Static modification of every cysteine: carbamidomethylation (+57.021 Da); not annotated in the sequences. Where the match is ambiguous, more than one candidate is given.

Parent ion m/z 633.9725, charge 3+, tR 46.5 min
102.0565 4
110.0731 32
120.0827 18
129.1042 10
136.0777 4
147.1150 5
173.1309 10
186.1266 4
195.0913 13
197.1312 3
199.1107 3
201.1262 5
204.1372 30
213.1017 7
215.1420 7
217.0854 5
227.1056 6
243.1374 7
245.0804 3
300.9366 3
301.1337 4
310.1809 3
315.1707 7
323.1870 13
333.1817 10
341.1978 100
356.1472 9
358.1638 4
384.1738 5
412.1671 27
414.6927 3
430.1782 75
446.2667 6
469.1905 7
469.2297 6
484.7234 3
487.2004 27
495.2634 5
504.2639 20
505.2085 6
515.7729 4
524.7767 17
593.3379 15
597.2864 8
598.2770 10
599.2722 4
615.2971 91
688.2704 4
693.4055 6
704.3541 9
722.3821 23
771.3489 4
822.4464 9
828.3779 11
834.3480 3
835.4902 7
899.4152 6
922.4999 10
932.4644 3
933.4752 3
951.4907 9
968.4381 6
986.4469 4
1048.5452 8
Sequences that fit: {"QM[Oxidation]KDADFPEEVVNAYK": "90%"}
PTMs: oxidation on M2; Chemical formula: C83H126N20O29S; Monoisotopic mass: 1898.8720 Da; Precursor error: +12.4 ppm; Share of listed intensity explained: 14%; Cleavages seen: 7 of 15; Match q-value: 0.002; From protein: Peptidyl-prolyl cis-trans isomerase (BTBSAS_220004, A0A1D2LSK3); Residues: 129-144; Species: Brochothrix thermosphacta; Neutral mass: 1898.896 Da; Stretches of unproven order: Q1-F7, N13-A14
Annotated peaks: 102.0565 -> immonium E; 120.0827 -> immonium F; 129.1042 -> y1-18; 136.0777 -> immonium Y; 147.1150 -> y1; 310.1809 -> y2; 495.2634 -> y4; 515.7729 -> y9-18^2; 524.7767 -> y9^2; 688.2704 -> b6-17; 693.4055 -> y6; 822.4464 -> y7; 933.4752 -> y8-18; 951.4907 -> y8; 1048.5452 -> y9

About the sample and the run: Sample conditions: material: bacterial cells; medium: meat simulation medium; time: exponential growth phase. The sample was digested using trypsin. Mass spectrometer: Q Exactive HF-X. Fragmentation method: HCD.